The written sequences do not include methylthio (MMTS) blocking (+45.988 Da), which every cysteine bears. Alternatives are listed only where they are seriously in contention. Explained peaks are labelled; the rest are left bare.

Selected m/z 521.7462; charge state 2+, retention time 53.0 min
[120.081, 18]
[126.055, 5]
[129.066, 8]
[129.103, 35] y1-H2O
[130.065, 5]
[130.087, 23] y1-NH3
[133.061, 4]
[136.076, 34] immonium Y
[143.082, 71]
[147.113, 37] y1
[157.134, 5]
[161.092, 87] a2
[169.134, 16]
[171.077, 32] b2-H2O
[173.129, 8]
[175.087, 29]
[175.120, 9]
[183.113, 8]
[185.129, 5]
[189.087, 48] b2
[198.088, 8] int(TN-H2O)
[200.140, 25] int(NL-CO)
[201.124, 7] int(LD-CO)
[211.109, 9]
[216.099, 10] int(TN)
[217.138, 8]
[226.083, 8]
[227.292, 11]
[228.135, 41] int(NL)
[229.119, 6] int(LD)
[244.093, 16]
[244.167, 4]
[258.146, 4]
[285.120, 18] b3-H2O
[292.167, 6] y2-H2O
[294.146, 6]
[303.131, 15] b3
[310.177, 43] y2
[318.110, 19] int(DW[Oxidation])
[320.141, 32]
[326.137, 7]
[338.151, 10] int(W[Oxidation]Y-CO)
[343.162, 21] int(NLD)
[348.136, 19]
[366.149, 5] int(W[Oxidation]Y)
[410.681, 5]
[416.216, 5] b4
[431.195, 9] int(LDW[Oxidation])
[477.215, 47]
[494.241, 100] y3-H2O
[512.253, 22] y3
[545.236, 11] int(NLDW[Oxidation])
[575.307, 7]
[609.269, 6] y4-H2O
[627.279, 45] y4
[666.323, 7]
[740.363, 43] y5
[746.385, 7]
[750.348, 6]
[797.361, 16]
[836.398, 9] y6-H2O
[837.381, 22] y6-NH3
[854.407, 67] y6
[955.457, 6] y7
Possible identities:
#1 STNLDW[Oxidation]YK 90%
Error: +1.1 ppm
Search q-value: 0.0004
Neutral mass: 1041.478 Da
Order taken from the database: none

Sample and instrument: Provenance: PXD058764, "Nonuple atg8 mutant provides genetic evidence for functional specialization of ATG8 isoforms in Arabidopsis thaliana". Sample from Arabidopsis thaliana. Conditions of this sample: strain: Col-0; material: seedlings, 7-day-old; extract: streptavidin pull-down of biotinylated proteins, on-bead trypsin digest. Digest: trypsin. The instrument was Orbitrap Exploris 480, and the fragmentation method was HCD.